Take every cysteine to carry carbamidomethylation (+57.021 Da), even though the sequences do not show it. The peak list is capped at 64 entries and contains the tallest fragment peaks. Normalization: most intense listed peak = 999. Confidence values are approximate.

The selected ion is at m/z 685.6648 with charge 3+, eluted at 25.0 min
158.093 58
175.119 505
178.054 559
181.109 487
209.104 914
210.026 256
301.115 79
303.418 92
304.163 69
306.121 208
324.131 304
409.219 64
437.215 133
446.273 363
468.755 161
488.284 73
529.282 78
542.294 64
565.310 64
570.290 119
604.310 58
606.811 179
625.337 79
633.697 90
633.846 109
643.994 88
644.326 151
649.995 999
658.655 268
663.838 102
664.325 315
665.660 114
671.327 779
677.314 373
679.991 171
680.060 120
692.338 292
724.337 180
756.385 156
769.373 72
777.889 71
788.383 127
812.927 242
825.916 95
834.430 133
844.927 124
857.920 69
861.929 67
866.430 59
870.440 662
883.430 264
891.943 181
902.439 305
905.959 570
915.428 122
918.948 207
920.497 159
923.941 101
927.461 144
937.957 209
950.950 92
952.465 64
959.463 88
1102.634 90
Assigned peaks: y1 175.12; y4 446.27; y12++ 724.34; y14++ 866.43; y15++ 923.94; y16++ 959.46; b2 209.10; b3 324.13; b4 437.22; y1-NH3 158.09; y12-CH4SO++ 692.34; y14-CH4SO++ 834.43; y14-NH3++ 857.92; y15-CH4SO++ 891.94; y15-NH3++ 915.43; y16-CH4SO++ 927.46; y16-NH3++ 950.95; b3-H2O 306.12; a2 181.11; a4 409.22; prec-NH3+++ 679.99
ID: HADLK[Carbamyl]GFM[Oxidation]YSREDVTAR (35%)

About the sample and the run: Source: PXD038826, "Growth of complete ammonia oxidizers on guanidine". Organism(s): Candidatus Nitrospira inopinata. Digestion protease: trypsin. The instrument was Q Exactive HF, and the fragmentation method was HCD.